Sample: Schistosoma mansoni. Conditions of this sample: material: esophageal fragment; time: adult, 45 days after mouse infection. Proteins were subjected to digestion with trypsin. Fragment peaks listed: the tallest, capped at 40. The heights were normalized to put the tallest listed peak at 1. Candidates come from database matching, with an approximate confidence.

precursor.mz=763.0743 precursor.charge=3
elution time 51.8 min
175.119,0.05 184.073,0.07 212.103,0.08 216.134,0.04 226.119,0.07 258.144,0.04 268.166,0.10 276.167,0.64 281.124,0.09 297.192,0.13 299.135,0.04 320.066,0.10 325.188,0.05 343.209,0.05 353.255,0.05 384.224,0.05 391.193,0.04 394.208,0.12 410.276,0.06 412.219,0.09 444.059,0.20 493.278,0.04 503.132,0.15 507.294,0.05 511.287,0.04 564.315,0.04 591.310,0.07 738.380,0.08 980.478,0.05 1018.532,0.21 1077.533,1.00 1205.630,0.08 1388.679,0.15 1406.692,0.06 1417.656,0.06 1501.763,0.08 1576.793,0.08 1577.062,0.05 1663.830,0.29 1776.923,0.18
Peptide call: VSGPGLISGLSNKPNQFTVDTR
ID confidence: secure
Other candidates: none in contention
Mods: none
Theoretical neutral mass: 2286.1968 Da
Cleavages seen: 12 of 21
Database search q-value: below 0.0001
Precursor neutral mass: 2286.201 Da
Order not shown by the fragments: V1-L6, G9-L10, S11-N12, N15-Q16, T18-V19
Labelled peaks:
1077.533,y9
276.167,y2
1663.830,y15
1776.923,y16
1388.679,y12-H2O
268.166,int. PGL
738.380,y6
1576.793,y14
1501.763,y13-H2O
212.103,int. PN
1205.630,y10
226.119,b3-H2O
591.310,y5
1406.692,y12
325.188,int. GPGL
175.119,y1
980.478,y8
511.287,b6
216.134,a3
258.144,int. ISG
493.278,b6-H2O
391.193,y3
299.135,int. SGPG